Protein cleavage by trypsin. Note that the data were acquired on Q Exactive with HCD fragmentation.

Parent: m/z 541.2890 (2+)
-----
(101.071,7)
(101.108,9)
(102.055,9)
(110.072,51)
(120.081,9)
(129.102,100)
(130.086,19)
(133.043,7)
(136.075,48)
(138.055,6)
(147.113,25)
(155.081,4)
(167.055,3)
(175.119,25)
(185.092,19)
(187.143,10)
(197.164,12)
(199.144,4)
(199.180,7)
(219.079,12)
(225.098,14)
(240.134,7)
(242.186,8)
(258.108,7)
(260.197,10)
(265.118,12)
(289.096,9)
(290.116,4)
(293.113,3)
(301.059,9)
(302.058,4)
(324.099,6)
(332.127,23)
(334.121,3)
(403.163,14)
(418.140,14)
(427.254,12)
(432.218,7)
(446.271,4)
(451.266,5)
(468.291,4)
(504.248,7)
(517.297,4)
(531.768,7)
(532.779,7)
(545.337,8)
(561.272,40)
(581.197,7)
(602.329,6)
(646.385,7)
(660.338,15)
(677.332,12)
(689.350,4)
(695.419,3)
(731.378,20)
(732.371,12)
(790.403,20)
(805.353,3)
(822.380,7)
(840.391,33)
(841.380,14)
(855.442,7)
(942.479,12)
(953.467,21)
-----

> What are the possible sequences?
KLYC(cam)QELK
Probability: 99%

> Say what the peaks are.
immonium Q 101.071 | a1 101.108 | immonium E 102.055 | y1-18 129.102 | y1-17 130.086 | immonium C(cam) 133.043 | immonium Y 136.075 | y1 147.113 | b2 242.186 | y2 260.197 | internal C(cam)QE 418.140 | y4 517.297 | parent-17(2+) 532.779 | internal YC(cam)QE 581.197 | y5 677.332 | b6-17 805.353 | b6 822.380 | y6 840.391 | y7 953.467

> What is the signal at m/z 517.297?
The peak at m/z 517.297 is assigned to y4, which represents the last 4 residues (QELK), charge 1+.

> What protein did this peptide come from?
Guanine nucleotide-binding protein-like 3 (GNL3, Q9BVP2), residues 128 to 135.

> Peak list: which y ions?
y1, y2, y4, y5, y6 and y7.